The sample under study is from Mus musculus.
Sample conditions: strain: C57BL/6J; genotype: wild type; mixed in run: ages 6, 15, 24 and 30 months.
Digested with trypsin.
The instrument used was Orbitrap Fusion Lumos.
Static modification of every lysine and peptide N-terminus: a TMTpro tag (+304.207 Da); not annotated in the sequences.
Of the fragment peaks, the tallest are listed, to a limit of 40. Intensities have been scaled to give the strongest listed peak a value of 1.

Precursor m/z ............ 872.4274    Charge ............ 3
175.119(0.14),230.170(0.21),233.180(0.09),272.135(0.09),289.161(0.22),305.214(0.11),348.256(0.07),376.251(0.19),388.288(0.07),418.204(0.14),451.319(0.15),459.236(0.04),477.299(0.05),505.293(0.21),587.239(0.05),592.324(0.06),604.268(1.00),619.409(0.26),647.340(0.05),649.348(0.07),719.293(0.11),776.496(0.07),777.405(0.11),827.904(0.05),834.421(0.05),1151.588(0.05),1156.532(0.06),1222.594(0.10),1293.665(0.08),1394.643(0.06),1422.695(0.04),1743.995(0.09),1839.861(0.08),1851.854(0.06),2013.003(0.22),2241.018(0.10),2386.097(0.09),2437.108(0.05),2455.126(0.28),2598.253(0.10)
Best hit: AESGQGTEEEAAKDGEENR
Chance of being right: 99%
Molecular formula: C93[13C]14H173N27[15N]4O44
Intensity explained: 56%
Bonds covered: 13 of 18
Source protein: A-kinase anchor protein 12 (Akap12, Q9WTQ5)
Position in protein: 242-260
Species: Mus musculus
Specificity: one end was not made by the enzyme
Fragment assignments: 175.119 (y1+) | 289.161 (y2+) | 418.204 (y3+) | 604.268 (y5+) | 719.293 (y6+) | 1151.588 (y7+) | 1293.665 (y9+) | 647.340 (y9++) | 376.251 (b1+) | 505.293 (b2+) | 592.324 (b3+) | 649.348 (b4+) | 777.405 (b5+) | 834.421 (b6+) | 272.135 (y2-NH3+) | 587.239 (y5-NH3+) | 348.256 (a1+) | 477.299 (a2+) | 305.214 (intact tag)